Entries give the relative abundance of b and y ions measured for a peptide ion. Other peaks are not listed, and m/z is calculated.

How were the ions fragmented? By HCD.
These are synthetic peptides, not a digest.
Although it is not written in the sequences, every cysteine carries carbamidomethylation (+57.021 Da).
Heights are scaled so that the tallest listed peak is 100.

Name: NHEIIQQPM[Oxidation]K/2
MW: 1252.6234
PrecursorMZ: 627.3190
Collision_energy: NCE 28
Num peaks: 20
147.11 6 y1
252.11 100 b2
294.15 4 y2
368.19 2 b6^2
381.15 52 b3
391.20 62 y3
432.22 4 b7^2
437.25 2 y7^2
480.75 2 b8^2
494.24 34 b4
519.26 9 y4
570.30 39 y9^2
607.32 20 b5
647.32 17 y5
735.38 13 b6
760.40 36 y6
863.44 27 b7
873.49 41 y7
1002.53 60 y8
1107.53 3 b9

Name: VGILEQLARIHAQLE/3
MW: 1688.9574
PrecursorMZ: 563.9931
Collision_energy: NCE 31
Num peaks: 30
148.06 18 y1
157.10 21 b2
261.14 20 y2
270.18 22 b3
383.27 3 b4
389.20 8 y3
460.24 8 y4
469.26 2 y8^2
490.80 1 b9^2
512.31 4 b5
525.81 4 y9^2
547.34 2 b10^2
589.84 11 y10^2
597.30 13 y5
615.87 5 b11^2
651.39 7 b12^2
654.36 45 y11^2
710.38 4 y6
710.90 84 y12^2
715.42 16 b13^2
767.44 23 y13^2
771.96 3 b14^2
795.95 100 y14^2
824.49 4 b8
866.48 4 y7
937.52 8 y8
1050.61 4 y9
1093.67 2 b10
1178.66 2 y10
1307.71 2 y11

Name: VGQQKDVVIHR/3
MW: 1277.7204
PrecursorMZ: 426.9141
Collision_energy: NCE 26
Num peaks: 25
156.59 2 y2^2
157.10 6 b2
175.12 9 y1
213.13 11 y3^2
262.67 10 y4^2
285.16 3 b3
312.18 24 y2
328.67 10 b6^2
378.21 8 b7^2
413.21 3 b4
425.26 71 y3
427.74 3 b8^2
433.76 4 y7^2
497.79 6 y8^2
524.33 28 y4
541.31 2 b5
552.81 10 b10^2
561.82 8 y9^2
590.33 100 y10^2
623.40 5 y5
656.34 20 b6
738.43 6 y6
755.40 29 b7
854.47 9 b8
866.52 2 y7

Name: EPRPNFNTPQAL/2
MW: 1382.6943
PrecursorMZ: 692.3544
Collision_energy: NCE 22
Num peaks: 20
132.10 3 y1
203.14 17 y2
331.20 2 y3
383.20 7 b3
428.25 100 y4
478.73 3 b8^2
527.26 4 b9^2
529.30 14 y5
591.29 40 b10^2
594.30 2 b5
626.81 94 b11^2
627.83 3 y11^2
643.34 3 y6
741.37 5 b6
790.41 1 y7
855.41 10 b7
956.46 80 b8
1001.51 6 y9
1181.57 12 b10
1252.61 1 b11

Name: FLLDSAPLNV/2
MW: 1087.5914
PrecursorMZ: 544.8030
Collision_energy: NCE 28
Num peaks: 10
118.09 39 y1
232.13 96 y2
261.16 68 b2
374.24 11 b3
442.27 76 y4
489.27 19 b4
647.34 100 b6
744.39 29 b7
857.48 23 b8
971.52 14 b9